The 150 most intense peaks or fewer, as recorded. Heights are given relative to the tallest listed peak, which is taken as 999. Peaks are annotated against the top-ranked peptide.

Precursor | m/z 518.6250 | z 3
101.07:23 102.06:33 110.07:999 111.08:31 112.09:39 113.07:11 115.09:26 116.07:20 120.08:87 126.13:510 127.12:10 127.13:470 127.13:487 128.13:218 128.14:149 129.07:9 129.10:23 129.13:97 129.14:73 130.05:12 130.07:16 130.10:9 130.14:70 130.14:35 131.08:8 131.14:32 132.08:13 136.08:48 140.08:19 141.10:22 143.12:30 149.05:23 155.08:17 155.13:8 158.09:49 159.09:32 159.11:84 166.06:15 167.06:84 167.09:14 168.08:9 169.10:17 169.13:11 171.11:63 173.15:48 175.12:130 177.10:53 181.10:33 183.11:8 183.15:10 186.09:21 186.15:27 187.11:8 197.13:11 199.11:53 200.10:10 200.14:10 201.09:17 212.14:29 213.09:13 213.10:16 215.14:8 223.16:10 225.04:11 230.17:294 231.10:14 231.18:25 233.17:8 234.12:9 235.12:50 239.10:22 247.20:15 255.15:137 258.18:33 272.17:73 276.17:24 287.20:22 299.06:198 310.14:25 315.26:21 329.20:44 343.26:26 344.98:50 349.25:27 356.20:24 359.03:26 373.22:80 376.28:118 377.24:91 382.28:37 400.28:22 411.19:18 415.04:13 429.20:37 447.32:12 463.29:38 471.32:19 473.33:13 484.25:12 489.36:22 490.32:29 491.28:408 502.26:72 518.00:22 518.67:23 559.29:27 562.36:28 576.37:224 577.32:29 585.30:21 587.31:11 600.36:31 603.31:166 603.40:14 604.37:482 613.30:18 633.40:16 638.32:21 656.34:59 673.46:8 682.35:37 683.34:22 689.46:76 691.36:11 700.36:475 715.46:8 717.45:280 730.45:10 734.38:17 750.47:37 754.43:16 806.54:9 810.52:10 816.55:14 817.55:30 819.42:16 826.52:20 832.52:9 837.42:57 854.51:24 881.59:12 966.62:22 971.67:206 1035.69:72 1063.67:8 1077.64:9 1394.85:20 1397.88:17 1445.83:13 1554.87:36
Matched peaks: y1+ +R 175.12; y2+ +P 272.17; y3+ +T 373.22; y4+ +E 502.26; y5+ +T 603.31; y6+ +P 700.36; y7+ +H 837.42; b1+ +(tmt)-F 377.24; b2+ +N 491.28; b3+ +L 604.37; b4+ +L 717.45; b5+ +H 854.51; y1-NH3+ 158.09; y2-NH3+ 255.15; y3-NH3+ 356.20; y4-H2O+ 484.25; y5-H2O+ 585.30; y6-H2O+ 682.35; y6-NH3+ 683.34; y7-H2O+ 819.42; a1+ 349.25; a2+ 463.29; a3+ 576.37; a4+ 689.46; a5+ 826.52; internal PT-CO 171.11; internal PT-H2O 181.10; internal PT 199.11; internal TE-H2O 213.09; internal TE 231.10; internal HP 235.12; internal PTET 429.20; E immonium 102.06; H immonium 110.07; R-NH3 immonium 112.09; F immonium 120.08; whole tag 230.17; reporter 126.13; reporter 127.12; reporter 127.13; reporter 127.13; reporter 128.13; reporter 128.14; reporter 129.13; reporter 129.14; reporter 130.14; reporter 130.14; reporter 131.14; H immonium isotope 111.08; whole tag isotope 231.18
Peptide call: (tmt)-FNLLHPTETPR (99%)
Molecular formula: C68[13C]4H113N18[15N]O19
Calculated mass: 1552.8565 Da
Precursor mass error: -2.1 ppm
Bonds covered: 10 of 10
From protein: Pyruvate dehydrogenase E1 component (pdhA, Q59097)
Location: 782-792
Taxon: Cupriavidus necator

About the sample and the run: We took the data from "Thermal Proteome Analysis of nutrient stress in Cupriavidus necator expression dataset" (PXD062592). Organism: Cupriavidus necator H16. Conditions of this sample: strain: H16; material: cells. Peptides were generated by digestion with trypsin. Instrument = Q Exactive. Multiply charged fragments may be listed at their singly charged m/z, since the data were charge-deconvoluted.